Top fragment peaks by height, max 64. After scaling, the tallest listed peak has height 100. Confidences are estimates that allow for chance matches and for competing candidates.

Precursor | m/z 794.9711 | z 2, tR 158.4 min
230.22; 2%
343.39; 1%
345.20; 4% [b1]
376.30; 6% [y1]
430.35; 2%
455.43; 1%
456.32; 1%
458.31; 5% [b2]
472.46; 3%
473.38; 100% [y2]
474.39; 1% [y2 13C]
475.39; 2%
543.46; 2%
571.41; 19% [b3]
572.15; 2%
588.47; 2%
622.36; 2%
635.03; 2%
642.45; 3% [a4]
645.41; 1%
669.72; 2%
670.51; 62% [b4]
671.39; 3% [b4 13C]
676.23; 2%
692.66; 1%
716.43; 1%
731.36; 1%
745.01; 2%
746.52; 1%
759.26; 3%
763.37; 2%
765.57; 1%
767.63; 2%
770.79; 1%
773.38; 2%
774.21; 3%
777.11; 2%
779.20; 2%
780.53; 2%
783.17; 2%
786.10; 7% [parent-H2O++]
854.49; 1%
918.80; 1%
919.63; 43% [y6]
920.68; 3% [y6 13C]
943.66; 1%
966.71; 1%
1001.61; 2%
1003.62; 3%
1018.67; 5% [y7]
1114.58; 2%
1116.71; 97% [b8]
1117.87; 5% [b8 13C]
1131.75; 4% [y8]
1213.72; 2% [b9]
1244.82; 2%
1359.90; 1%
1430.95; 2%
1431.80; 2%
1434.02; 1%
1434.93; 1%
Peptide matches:
1) [TMT6plex]-DILVPSFDPK[TMT6plex] (prob. 99%)
PTMs: a TMT 6/10/11-plex tag on the N-terminus and a TMT 6/10/11-plex tag on K10
Molecular formula: C69[13C]8H123N13[15N]2O20
Theoretical neutral mass: 1587.9278 Da
Bond coverage: 6 of 9
Protein's organism: Homo sapiens
Neutral mass: 1587.928 Da

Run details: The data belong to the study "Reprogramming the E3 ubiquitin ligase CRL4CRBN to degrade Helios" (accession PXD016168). Sample organism: Homo sapiens. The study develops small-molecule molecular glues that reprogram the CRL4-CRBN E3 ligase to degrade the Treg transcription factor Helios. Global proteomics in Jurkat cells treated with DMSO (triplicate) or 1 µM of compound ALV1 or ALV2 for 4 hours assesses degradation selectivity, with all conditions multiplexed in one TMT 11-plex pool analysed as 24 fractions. Proteins were digested with trypsin. Spectra from Orbitrap Fusion Lumos, fragmentation method CID. The fragment scans are low resolution (about ±0.5 m/z).